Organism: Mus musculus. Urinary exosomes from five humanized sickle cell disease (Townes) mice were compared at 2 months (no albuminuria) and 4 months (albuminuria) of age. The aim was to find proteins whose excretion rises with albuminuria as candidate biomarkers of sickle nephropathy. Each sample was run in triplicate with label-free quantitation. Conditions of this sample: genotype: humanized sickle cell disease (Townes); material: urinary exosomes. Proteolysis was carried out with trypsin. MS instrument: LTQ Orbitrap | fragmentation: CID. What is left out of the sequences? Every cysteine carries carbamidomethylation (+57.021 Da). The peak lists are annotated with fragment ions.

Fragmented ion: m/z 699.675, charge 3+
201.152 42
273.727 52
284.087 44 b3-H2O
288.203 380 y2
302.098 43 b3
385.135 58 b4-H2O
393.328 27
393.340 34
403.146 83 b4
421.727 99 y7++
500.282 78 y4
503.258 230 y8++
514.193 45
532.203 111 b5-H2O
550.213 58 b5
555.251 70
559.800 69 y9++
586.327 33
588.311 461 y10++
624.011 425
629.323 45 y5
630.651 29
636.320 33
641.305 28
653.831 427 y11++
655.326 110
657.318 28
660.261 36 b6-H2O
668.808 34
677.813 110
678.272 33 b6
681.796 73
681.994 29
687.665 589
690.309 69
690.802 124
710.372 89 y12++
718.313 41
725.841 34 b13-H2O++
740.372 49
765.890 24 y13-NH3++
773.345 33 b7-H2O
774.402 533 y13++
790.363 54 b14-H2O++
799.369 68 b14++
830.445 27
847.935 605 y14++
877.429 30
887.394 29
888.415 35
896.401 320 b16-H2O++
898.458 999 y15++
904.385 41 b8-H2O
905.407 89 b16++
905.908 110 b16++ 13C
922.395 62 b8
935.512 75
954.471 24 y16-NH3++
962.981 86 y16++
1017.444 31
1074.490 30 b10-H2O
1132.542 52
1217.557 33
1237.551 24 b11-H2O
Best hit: DGETFQLMGLYGREPDLR [high, 99%]
Theoretical neutral mass: 2095.9997 Da; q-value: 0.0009; From protein: Novel member of the major urinary protein (Mup) gene family (CU041261.1-001, B0V388); Protein positions: 128-145; Precursor neutral mass: 2096.003 Da